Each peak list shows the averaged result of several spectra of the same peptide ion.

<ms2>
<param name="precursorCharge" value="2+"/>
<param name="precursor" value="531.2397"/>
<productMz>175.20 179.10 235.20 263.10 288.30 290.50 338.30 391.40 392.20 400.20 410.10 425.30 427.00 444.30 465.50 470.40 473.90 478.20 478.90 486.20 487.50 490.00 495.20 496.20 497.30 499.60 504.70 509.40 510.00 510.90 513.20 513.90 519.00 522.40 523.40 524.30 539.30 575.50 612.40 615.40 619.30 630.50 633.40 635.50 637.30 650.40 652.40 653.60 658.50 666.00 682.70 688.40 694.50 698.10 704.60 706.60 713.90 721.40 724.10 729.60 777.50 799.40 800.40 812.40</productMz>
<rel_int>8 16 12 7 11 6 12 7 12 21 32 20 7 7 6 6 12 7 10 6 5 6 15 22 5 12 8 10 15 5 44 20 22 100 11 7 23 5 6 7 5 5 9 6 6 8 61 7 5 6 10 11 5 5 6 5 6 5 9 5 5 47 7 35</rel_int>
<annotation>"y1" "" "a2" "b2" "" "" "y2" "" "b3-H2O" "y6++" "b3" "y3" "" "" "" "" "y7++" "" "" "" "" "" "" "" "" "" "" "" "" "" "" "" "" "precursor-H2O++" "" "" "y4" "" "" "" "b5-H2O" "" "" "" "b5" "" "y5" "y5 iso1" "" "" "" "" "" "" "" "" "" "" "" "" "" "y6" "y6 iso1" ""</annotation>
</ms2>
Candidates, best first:
#1 DFM(+15.99)INSYR, 99%
Mods: oxidation on M3 | Chemical formula: C46H68N12O15S | Bond coverage: 7 of 7 | Species: Schizosaccharomyces pombe

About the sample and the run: Sample origin: Schizosaccharomyces pombe. Frag. method: CID. Fragment m/z values are accurate only to about 0.5.